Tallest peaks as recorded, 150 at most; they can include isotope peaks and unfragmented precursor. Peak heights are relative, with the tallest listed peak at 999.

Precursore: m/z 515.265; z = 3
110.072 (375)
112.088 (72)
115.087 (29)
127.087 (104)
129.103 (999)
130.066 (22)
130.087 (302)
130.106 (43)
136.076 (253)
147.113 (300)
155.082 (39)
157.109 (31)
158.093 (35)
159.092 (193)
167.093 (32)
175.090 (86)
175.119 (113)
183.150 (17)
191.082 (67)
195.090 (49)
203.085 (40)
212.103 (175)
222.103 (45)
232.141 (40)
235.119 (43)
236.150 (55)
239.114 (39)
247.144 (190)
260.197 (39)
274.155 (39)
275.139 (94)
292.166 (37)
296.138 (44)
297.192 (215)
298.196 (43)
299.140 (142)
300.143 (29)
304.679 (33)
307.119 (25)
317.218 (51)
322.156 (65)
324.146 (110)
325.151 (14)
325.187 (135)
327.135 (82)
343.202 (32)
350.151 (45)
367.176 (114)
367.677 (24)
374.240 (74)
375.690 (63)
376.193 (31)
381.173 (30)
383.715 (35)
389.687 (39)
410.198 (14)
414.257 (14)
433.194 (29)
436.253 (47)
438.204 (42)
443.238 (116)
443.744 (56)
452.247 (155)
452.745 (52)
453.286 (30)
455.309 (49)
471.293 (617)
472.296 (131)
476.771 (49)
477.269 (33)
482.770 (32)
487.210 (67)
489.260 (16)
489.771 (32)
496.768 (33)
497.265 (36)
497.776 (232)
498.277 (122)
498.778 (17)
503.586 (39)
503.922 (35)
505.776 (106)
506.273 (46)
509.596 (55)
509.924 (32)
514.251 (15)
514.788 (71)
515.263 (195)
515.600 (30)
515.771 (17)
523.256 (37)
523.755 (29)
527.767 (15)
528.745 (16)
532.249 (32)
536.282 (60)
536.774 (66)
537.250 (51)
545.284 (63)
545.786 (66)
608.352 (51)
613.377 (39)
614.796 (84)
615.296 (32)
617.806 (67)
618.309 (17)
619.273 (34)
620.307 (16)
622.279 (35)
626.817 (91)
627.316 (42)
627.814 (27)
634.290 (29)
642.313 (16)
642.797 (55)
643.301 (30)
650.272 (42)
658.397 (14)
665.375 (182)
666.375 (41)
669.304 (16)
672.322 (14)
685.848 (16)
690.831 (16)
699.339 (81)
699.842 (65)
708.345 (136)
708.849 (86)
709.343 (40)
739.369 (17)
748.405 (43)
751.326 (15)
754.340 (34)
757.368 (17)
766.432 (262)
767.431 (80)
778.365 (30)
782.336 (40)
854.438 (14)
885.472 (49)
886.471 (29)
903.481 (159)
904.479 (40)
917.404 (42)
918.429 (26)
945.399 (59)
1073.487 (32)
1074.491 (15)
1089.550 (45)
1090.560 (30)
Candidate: KYYWHTGHPGGIK, 0.99
Mods: none; Theoretical neutral mass: 1542.7732 Da; Intensity explained: 68%; Cleavages seen: 12 of 12; From protein: Large ribosomal subunit protein uL13 (rplM, A1B6A9); Residues the ladder does not order: none
Fragment matches: immonium H = 110.072 | PG-CO internal = 127.087 | y1-H2O = 129.103 | y1-NH3 = 130.087 | y1-H2O iso1 = 130.106 | immonium Y = 136.076 | y1 = 147.113 | PG internal = 155.082 | immonium W = 159.092 | GH-CO internal = 167.093 | GH internal = 195.090 | PGG internal = 212.103 | HP internal = 235.119 | y5++ = 236.150 | HT internal = 239.114 | y2 = 260.197 | b2-H2O = 274.155 | b2-NH3 = 275.139 | b2 = 292.166 | HTG internal = 296.138 | YY-CO internal = 299.140 | YY-CO internal iso1 = 300.143 | y6++ = 304.679 | y3 = 317.218 | YW-CO internal = 322.156 | WH internal = 324.146 | WH internal iso1 = 325.151 | PGGI internal = 325.187 | YY internal = 327.135 | YW internal = 350.151 | y4 = 374.240 | b5-NH3++ = 381.173 | y8++ = 383.715 | b5++ = 389.687 | HTGH internal = 433.194 | b3-NH3 = 438.204 | y9-H2O++ = 443.238 | y9-H2O++ iso1 = 443.744 | y9++ = 452.247 | y9++ iso1 = 452.745 | y5 = 471.293 | y5 iso1 = 472.296 | YWH internal = 487.210 | precursor-NH3+++ = 509.596 | precursor+++ = 515.263 | precursor+++ iso1 = 515.600 | b8-NH3++ = 528.745 | y10-H2O++ = 536.282 | y10-NH3++ = 536.774 | b8++ = 537.250 | y10++ = 545.284 | y10++ iso1 = 545.786 | y6 = 608.352 | y11-H2O++ = 617.806 | y11-H2O++ iso1 = 618.309 | y11++ = 626.817 | y11++ iso1 = 627.316 | y11++ iso2 = 627.814 | b11-NH3++ = 634.290 | b11++ = 642.797 | b11++ iso1 = 643.301 | YYWH internal = 650.272 | y7 = 665.375 | y7 iso1 = 666.375 | b12-NH3++ = 690.831 | b12++ = 699.339 | b12++ iso1 = 699.842 | y12++ = 708.345 | y12++ iso1 = 708.849 | y8-H2O = 748.405 | b5 = 778.365 | y9-H2O = 885.472 | y9-H2O iso1 = 886.471 | y9 = 903.481 | y9 iso1 = 904.479 | b7-H2O = 918.429 | b8 = 1073.487 | b8 iso1 = 1074.491 | y10 = 1089.550 | y10 iso1 = 1090.560

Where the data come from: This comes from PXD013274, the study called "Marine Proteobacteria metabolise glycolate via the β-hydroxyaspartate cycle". Species sampled: Paracoccus denitrificans PD1222. The proteins underwent trypsin digestion. Instrument = Q Exactive.